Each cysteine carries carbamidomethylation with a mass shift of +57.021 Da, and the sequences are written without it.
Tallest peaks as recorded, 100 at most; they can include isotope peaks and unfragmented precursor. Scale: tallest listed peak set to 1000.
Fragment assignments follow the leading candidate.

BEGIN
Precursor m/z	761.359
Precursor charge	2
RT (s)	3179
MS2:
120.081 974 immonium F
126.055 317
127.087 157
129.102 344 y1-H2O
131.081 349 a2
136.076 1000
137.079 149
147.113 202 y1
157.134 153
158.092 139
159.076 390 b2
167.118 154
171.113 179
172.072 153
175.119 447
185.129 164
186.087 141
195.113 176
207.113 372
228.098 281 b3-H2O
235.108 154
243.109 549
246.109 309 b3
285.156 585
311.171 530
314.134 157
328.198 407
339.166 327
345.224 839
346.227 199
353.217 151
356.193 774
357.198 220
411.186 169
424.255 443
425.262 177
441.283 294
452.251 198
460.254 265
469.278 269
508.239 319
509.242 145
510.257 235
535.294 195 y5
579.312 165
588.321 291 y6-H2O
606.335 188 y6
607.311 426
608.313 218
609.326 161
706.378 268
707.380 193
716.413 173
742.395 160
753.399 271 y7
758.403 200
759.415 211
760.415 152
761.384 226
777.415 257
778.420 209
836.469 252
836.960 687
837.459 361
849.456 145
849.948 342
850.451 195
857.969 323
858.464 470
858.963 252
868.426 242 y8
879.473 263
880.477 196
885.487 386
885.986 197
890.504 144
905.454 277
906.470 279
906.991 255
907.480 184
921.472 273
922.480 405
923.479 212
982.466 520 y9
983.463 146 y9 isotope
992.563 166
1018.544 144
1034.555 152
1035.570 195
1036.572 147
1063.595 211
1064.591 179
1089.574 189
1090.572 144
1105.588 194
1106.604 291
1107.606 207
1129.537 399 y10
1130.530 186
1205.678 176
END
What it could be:
* SASFFNDFASAMVK (confidence 0.99)
Monoisotopic mass: 1520.6970 Da; Cleavages seen: 9 of 13; Cleavage: one end was not made by the enzyme; Order not fixed by the main ion series: S1-A2, S10-V13

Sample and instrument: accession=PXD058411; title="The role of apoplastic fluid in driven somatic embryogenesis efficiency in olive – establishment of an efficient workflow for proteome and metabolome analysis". Organism: Olea europaea subsp. europaea. Sample details: strain: cultivar Galega vulgar, embryogenic line; material: conditioned culture medium (secretome). Protein cleavage by trypsin. The measurements were made on Orbitrap Exploris 240.